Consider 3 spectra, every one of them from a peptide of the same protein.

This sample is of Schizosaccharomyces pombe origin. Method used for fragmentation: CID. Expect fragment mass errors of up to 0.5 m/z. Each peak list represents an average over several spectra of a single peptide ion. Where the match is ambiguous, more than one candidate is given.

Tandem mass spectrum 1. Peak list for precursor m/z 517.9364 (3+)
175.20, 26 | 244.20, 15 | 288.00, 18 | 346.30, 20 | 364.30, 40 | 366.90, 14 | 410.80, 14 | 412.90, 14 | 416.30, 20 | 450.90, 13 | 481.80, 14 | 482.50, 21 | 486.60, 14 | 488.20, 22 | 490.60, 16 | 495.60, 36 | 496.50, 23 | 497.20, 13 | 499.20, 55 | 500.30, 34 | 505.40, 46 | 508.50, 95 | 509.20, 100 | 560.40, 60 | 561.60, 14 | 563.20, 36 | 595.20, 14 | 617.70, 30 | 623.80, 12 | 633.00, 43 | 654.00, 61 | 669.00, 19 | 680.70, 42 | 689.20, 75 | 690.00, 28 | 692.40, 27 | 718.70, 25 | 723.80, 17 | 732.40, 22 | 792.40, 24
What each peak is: y1 (175.20), y3 (416.30), y4 (563.20), y5 (692.40), y6^2 (410.80), y8^2 (497.20), y10^2 (595.20), b3 (364.30), b5 (560.40), b7 (732.40), b7^2 (366.90), b9^2 (495.60), b11^2 (633.00), b12^2 (689.20), b3-H2O (346.30), b11-H2O^2 (623.80), b5 iso1 (561.60)
Sequence: HLIPVGDQEM(ox)QLR (confidence 99%)

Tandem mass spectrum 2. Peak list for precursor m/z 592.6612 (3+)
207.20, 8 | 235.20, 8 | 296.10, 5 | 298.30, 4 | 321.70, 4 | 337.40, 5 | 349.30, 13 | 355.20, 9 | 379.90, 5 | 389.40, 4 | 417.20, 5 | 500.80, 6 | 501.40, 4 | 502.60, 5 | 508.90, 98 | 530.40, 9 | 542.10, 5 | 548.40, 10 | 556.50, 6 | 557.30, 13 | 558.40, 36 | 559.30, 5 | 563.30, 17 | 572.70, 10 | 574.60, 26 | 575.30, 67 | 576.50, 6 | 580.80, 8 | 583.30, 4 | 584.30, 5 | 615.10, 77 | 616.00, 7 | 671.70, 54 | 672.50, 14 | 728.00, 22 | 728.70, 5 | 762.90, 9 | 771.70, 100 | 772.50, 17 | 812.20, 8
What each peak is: y5^2 (298.30), y9^2 (558.40), y10^2 (615.10), y11^2 (671.70), y12^2 (728.00), y13^2 (771.70), b2 (235.20), b5 (548.40), b4-H2O (417.20), b5-H2O (530.40), a2 (207.20), y13-NH3^2 or y13-H2O^2 (762.90)
Sequence: AYSLLLDELYHVIAR (confidence 99%)

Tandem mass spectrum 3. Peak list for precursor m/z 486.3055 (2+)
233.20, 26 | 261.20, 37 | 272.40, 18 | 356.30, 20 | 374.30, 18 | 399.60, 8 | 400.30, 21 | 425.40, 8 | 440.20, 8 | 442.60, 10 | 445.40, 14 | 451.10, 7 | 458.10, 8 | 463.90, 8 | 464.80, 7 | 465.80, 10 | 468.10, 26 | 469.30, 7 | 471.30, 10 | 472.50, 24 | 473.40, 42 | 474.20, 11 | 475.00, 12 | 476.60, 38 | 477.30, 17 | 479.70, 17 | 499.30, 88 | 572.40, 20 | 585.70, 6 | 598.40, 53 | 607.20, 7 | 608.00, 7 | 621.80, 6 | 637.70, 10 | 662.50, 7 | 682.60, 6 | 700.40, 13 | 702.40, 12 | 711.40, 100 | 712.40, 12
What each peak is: y3 (400.30), y4 (499.30), y5 (598.40), y6 (711.40), b2 (261.20), b3 (374.30), b4 (473.40), b5 (572.40), b6 (700.40), b3-H2O (356.30), b6-H2O (682.60), a2 (233.20), a4 (445.40), prec-H2O^2 (477.30), b4 iso1 (474.20), y6 iso1 (712.40)
Sequence: FLLVVQPR (confidence 99%)

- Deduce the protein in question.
  DNA-directed RNA polymerase III subunit rpc3 (rpc82, Q9C106).

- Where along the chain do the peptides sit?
  FLLVVQPR (154-161), HLIPVGDQEMQLR (162-174), AYSLLLDELYHVIAR (509-523).

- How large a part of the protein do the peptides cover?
  The covered part amounts to 36 of 591 residues (6%).